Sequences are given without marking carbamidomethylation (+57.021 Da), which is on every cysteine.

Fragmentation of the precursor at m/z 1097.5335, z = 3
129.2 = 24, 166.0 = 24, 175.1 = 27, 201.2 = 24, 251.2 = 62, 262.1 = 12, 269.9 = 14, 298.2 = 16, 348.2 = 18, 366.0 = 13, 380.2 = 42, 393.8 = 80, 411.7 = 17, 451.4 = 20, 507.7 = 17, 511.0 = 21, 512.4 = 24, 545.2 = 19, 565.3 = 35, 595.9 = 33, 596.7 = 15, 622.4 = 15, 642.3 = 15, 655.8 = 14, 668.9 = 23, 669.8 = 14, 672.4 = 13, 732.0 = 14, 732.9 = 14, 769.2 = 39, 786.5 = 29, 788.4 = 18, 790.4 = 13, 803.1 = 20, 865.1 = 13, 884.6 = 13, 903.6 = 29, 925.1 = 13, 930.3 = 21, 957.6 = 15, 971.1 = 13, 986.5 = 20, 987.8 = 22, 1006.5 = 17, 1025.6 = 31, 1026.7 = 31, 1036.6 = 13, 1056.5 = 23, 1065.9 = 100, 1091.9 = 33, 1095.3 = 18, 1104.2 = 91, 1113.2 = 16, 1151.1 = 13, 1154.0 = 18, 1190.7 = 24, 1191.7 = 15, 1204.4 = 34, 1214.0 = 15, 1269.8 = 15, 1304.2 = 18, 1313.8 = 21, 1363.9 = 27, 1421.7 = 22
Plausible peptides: {"LHEGQTSMTVPGGVEVPVEVDDIDHFGNRR": "secure, 99%"}
Modifications: none
Theoretical neutral mass: 3289.5786 Da
Explained intensity: 39%
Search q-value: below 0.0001
Protein match: DNA-directed RNA polymerase subunit beta (rpoB, P60281)
Measured neutral mass: 3289.579 Da
Residues the ladder does not order: L1-H2, G4-Q5, T6-S7, P11-E15, V16-E19, V20-I23, H25-N28
Peak identities:
129.2 = 24 ?, 166.0 = 24 ?, 175.1 = 27 y1+, 201.2 = 24 ?, 251.2 = 62 b2+, 262.1 = 12 ?, 269.9 = 14 ?, 298.2 = 16 ?, 348.2 = 18 ?, 366.0 = 13 ?, 380.2 = 42 b3+, 393.8 = 80 y6++, 411.7 = 17 ?, 451.4 = 20 y7++, 507.7 = 17 ?, 511.0 = 21 ?, 512.4 = 24 ?, 545.2 = 19 ?, 565.3 = 35 b5+, 595.9 = 33 ?, 596.7 = 15 ?, 622.4 = 15 ?, 642.3 = 15 ?, 655.8 = 14 ?, 668.9 = 23 ?, 669.8 = 14 ?, 672.4 = 13 y11++, 732.0 = 14 ?, 732.9 = 14 ?, 769.2 = 39 ?, 786.5 = 29 y6+, 788.4 = 18 ?, 790.4 = 13 ?, 803.1 = 20 b16-H2O++ or y22+++, 865.1 = 13 ?, 884.6 = 13 y15++, 903.6 = 29 ?, 925.1 = 13 ?, 930.3 = 21 ?, 957.6 = 15 ?, 971.1 = 13 ?, 986.5 = 20 ?, 987.8 = 22 b28+++, 1006.5 = 17 ?, 1025.6 = 31 ?, 1026.7 = 31 ?, 1036.6 = 13 ?, 1056.5 = 23 ?, 1065.9 = 100 ?, 1091.9 = 33 parent-H2O+++, 1095.3 = 18 ?, 1104.2 = 91 y20++, 1113.2 = 16 ?, 1151.1 = 13 ?, 1154.0 = 18 y21++, 1190.7 = 24 ?, 1191.7 = 15 ?, 1204.4 = 34 y22++, 1214.0 = 15 ?, 1269.8 = 15 y23++, 1304.2 = 18 y24-H2O++, 1313.8 = 21 ?, 1363.9 = 27 y25++, 1421.7 = 22 ?

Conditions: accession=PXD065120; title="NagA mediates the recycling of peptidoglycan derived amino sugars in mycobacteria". Taxon: Mycolicibacterium smegmatis. Sample details: material: whole cells; medium: Middlebrook 7H9; time: mid-exponential phase (OD600 0.8); genotype: wild type. Proteolysis was carried out with trypsin. Tandem mass spectra were obtained on Orbitrap Fusion. Fragment tolerance: 0.5 m/z.